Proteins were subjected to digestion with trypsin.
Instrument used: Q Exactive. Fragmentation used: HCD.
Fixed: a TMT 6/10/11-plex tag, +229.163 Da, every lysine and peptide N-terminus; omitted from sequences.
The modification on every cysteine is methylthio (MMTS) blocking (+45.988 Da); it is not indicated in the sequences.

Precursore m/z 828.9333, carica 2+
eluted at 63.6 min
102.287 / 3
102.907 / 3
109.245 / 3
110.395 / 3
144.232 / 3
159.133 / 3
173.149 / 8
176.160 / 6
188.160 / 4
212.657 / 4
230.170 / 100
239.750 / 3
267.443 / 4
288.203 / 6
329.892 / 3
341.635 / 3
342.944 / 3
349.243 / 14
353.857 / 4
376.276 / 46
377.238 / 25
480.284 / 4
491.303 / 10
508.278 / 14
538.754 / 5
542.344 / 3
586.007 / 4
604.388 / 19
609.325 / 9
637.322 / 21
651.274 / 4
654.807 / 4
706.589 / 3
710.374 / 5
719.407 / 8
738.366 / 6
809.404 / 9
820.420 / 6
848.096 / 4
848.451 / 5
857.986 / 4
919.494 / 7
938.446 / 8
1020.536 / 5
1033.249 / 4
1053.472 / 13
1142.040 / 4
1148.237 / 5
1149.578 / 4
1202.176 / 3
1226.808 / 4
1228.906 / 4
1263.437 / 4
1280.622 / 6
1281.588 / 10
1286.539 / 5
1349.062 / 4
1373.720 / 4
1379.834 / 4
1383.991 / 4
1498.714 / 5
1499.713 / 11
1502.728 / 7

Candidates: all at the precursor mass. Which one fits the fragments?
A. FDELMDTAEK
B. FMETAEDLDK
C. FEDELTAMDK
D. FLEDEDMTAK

B fits best.

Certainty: high, 99%
Fragment matches: y1 +K (376.276); y2 +D (491.303); y3 +L (604.388); y4 +D (719.407); y5 +E (848.451); y6 +A (919.494); y7 +T (1020.536); y8 +E (1149.578); y9 +M (1280.622); b1 +F (377.238); b2 +M (508.278); b3 +E (637.322); b4 +T (738.366); b5 +A (809.404); b6 +E (938.446); b7 +D (1053.472); b9 +LD (1281.588); a1 (349.243); a2 (480.284); a3 (609.325); a4 (710.374); precursor-NH3++ (820.420); intact tag (230.170)